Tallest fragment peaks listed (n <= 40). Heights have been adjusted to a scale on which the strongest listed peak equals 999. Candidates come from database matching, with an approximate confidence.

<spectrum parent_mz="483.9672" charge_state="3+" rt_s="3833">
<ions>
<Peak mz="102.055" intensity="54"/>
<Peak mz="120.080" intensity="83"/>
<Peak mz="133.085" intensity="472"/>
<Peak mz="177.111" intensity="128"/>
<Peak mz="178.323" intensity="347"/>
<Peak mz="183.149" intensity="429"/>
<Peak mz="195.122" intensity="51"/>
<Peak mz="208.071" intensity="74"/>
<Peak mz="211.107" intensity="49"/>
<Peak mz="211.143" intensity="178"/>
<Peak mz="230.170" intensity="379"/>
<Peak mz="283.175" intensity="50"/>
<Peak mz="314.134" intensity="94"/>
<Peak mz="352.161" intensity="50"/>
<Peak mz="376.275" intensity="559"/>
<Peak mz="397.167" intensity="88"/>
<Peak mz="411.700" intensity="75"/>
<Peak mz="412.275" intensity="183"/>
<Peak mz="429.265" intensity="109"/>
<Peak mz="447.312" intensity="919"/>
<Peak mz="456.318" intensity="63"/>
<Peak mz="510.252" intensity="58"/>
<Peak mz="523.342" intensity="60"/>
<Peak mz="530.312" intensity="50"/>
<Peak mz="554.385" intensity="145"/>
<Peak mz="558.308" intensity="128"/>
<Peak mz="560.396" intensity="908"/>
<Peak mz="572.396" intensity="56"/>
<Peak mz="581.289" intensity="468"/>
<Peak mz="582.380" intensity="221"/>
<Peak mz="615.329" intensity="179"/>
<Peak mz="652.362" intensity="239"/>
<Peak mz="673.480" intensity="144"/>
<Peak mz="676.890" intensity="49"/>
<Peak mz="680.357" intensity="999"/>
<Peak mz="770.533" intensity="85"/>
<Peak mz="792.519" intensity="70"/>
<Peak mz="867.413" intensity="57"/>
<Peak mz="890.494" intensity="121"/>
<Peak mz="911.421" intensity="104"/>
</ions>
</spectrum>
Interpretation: (tmt)-S(ph)LAVPIIAK(tmt) (high, 99%)
Modifications: a TMT 6/10/11-plex tag on the N-terminus, phosphorylation on S1 and a TMT 6/10/11-plex tag on K9; Chemical formula: C59[13C]8H119N12[15N]2O18P; Calculated mass: 1448.8773 Da; Precursor error: +1.7 ppm; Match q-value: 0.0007; Observed mass: 1448.880 Da; Residues the ladder does not order: none
Peak assignments:
y1: 376.275
y2: 447.312
y3: 560.396
y4: 673.480
y5: 770.533
b1: 397.167
b2: 510.252
b3: 581.289
b4: 680.357
b6: 890.494
b2-H3PO4: 412.275
b4-H3PO4: 582.380
b6-H3PO4: 792.519
a4: 652.362
int PI-CO: 183.149
int PI: 211.143
whole tag: 230.170

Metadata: Source species: Mus musculus. Proteolytic enzyme: trypsin. Acquired on Orbitrap Fusion Lumos.